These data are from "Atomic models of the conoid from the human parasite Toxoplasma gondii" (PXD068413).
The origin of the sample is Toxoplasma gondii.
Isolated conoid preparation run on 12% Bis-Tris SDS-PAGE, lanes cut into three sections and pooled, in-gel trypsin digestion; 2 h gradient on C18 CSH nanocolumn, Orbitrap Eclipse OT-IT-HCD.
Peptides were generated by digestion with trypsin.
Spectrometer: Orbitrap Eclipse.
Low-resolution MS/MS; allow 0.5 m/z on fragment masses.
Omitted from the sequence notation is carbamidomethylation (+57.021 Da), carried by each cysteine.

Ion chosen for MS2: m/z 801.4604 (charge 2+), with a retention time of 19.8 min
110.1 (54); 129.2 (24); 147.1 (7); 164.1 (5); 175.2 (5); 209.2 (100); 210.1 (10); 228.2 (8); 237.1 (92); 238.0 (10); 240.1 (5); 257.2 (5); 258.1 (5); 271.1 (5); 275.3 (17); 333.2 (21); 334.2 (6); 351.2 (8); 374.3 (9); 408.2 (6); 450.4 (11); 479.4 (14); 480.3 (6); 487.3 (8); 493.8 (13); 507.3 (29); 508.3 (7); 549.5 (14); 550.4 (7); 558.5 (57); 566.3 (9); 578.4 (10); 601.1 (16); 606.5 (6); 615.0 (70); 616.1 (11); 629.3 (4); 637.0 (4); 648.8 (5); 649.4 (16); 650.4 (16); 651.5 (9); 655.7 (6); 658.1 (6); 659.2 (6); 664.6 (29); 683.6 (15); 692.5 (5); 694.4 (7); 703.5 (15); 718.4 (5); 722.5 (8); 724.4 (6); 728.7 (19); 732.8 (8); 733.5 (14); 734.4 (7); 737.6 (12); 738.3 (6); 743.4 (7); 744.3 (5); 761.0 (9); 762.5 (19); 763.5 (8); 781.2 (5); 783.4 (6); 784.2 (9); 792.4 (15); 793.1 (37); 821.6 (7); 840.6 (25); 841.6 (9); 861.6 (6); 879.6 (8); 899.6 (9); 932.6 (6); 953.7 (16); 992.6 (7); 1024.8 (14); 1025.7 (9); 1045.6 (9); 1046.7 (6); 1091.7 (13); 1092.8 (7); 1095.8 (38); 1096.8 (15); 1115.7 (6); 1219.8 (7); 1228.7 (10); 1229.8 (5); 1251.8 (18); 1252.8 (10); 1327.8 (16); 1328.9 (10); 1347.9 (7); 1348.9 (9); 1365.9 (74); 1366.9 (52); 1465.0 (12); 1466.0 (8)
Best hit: HVNGVAAIHSELVKK, 99%
PTMs: none | Calculated monoisotopic mass: 1600.9049 Da | Precursor mass error: +0.8 ppm | Matched intensity: 67% | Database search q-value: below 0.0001 | Protein: Alpha-1,4 glucan phosphorylase (TGME49_310670, S8EYF4) | Residues: 493-507 | Species: Toxoplasma gondii | Order not fixed by the main ion series: none
Peak labels: 129.2 y(1)-18 | 147.1 y(1) | 209.2 a(2) | 237.1 b(2) | 257.2 y(2)-18 | 275.3 y(2) | 333.2 b(3)-18 | 351.2 b(3) | 374.3 y(3) | 408.2 b(4) | 450.4 b(9)(2+) | 479.4 a(5) | 487.3 y(4) | 493.8 b(10)(2+) | 507.3 b(5) | 508.3 b(5) M+1 | 558.5 b(11)(2+) | 578.4 b(6) | 615.0 b(12)(2+) | 649.4 b(7) | 664.6 b(13)(2+) | 683.6 y(13)(2+) | 703.5 y(6) | 762.5 b(8) | 763.5 b(8) M+1 | 792.4 p-18(2+) | 840.6 y(7) | 841.6 y(7) M+1 | 899.6 b(9) | 953.7 y(8) | 1024.8 y(9) | 1025.7 y(9) M+1 | 1095.8 y(10) | 1096.8 y(10) M+1 | 1115.7 b(11) | 1228.7 b(12) | 1229.8 b(12) M+1 | 1251.8 y(12) | 1252.8 y(12) M+1 | 1327.8 b(13) | 1328.9 b(13) M+1 | 1347.9 y(13)-18 | 1348.9 y(13)-17 | 1365.9 y(13) | 1366.9 y(13) M+1 | 1465.0 y(14) | 1466.0 y(14) M+1